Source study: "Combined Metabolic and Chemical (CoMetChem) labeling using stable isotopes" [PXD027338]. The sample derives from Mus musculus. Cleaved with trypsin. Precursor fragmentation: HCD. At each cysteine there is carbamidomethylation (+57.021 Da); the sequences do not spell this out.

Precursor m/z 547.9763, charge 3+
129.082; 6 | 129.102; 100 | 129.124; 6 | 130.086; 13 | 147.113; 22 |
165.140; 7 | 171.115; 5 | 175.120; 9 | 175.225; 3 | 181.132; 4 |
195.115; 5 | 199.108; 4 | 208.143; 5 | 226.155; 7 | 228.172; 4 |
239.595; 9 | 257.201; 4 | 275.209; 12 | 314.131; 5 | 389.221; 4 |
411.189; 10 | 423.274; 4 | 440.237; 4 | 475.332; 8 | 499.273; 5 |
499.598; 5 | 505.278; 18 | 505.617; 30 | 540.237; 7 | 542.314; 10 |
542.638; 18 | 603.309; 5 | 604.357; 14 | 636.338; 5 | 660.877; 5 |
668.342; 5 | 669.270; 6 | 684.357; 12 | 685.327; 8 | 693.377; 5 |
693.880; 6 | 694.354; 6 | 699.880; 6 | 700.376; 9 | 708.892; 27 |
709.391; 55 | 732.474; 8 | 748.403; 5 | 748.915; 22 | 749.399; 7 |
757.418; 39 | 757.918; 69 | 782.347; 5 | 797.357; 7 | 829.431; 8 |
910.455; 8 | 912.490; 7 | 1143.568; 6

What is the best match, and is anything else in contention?
KPPTDEELKETVKK, 0.99

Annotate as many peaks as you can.
129.102 -> y1-H2O; 130.086 -> y1-NH3; 147.113 -> y1; 208.143 -> b2-H2O; 226.155 -> b2; 275.209 -> y2; 411.189 -> int PPTD; 423.274 -> y7++; 475.332 -> y4; 505.278 -> y13+++; 505.617 -> y13+++ isotope; 604.357 -> y5; 684.357 -> b12++; 699.880 -> y12-H2O++; 700.376 -> y12-NH3++; 708.892 -> y12++; 732.474 -> y6; 748.403 -> b13++; 757.418 -> y13++; 757.918 -> y13++ isotope; 797.357 -> b7; 910.455 -> b8